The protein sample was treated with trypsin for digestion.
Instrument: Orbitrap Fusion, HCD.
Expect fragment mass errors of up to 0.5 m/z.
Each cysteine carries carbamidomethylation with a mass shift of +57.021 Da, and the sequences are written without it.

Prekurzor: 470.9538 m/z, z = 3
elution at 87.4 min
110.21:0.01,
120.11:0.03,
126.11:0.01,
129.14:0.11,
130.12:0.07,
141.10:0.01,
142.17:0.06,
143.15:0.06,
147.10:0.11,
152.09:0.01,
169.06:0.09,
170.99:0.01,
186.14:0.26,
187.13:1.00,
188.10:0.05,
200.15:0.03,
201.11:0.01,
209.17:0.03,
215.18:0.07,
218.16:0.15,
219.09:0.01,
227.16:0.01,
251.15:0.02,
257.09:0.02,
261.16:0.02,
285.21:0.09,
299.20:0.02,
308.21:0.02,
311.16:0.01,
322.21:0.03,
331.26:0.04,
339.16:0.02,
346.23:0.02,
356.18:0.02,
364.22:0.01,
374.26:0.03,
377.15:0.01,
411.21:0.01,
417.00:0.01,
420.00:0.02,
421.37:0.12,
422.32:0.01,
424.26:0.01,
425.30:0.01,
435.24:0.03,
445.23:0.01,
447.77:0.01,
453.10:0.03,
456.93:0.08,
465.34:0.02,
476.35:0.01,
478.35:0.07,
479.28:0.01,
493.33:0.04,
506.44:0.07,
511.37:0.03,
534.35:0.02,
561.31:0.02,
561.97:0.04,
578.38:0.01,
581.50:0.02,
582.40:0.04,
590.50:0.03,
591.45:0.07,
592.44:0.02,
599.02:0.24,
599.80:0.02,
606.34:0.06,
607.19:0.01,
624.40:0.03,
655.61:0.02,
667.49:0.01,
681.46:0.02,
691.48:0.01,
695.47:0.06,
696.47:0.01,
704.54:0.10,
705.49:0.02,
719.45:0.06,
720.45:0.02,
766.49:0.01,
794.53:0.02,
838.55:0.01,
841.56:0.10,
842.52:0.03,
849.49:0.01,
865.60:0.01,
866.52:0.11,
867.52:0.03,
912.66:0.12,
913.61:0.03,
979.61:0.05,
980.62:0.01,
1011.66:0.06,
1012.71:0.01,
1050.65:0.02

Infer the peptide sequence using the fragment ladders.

Neutral mass 1409.840 Da (precursor m/z 470.9538, 3+).

Series: y; read from: C-terminus; start: water plus a proton (19.018):
y1 147.10: +128.08 = K/Q
y2 218.16: +71.06 = A
y3 331.26: +113.10 = L/I
y4 478.35: +147.09 = F
y5 591.45: +113.10 = L/I
y6 704.54: +113.09 = L/I
y7 841.56: +137.02 = H
y8 912.66: +71.10 = A
y9 1011.66: +99.00 = V
Taking the last y ion from MH+ leaves 399.19 = unidentified residues

That gives <gap 399.19>VAHLLFLA(K/Q); these steps do not settle the rest. Read L as L or I.

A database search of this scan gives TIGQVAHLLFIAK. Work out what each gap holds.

- TIGQ: calculated 399.212, observed 399.19
Total: 1409.839 Da calculated, 1409.840 Da from the precursor.

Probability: 99%
Peak annotations:
120.11: imm F
129.14: y1-H2O
147.10: y1
187.13: a2
200.15: y2-H2O
215.18: b2
218.16: y2
331.26: y3
421.37: y7++
456.93: y8++
478.35: y4
479.28: y4 M+1
506.44: y9++
591.45: y5
592.44: y5 M+1
599.02: y11++
704.54: y6
705.49: y6 M+1
841.56: y7
842.52: y7 M+1
912.66: y8
913.61: y8 M+1
1011.66: y9
1012.71: y9 M+1